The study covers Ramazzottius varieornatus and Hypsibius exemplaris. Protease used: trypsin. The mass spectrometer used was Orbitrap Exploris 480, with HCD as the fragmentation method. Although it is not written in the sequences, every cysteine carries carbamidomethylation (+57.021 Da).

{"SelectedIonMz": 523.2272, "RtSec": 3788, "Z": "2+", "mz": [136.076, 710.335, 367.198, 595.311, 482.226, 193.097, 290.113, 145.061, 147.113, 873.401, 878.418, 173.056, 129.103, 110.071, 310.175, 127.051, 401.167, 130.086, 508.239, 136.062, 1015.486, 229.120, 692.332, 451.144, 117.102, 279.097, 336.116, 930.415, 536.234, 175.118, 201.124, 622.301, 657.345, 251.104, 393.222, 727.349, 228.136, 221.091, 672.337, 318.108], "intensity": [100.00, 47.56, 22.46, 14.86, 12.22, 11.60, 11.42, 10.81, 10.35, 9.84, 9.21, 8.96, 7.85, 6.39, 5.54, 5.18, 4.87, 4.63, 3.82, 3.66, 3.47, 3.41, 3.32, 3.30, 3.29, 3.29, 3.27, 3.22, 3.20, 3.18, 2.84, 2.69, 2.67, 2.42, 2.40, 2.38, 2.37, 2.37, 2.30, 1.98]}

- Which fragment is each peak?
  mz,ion
147.113,y1
310.175,y2
367.198,y3
482.226,y4
595.311,y5
710.335,y6
873.401,y7
930.415,y8
173.056,b2
336.116,b3
451.144,b4
129.103,y1-H2O
130.086,y1-NH3
692.332,y6-H2O
318.108,b3-H2O
145.061,a2
193.097,internal-GY-CO
201.124,internal-DL-CO
221.091,internal-GY
229.120,internal-DL
251.104,internal-YD-CO
279.097,internal-YD
401.167,internal-DLDG
136.076,imm. Y

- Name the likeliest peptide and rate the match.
  DGYDLDGYK
Confidence: near certain, 99%

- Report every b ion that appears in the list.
  b2, b3 and b4.

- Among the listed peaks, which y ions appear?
  y1, y2, y3, y4, y5, y6, y7 and y8.

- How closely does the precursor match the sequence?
  We calculate m/z 523.2273, so the error is -0.2 ppm.

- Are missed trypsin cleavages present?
  No.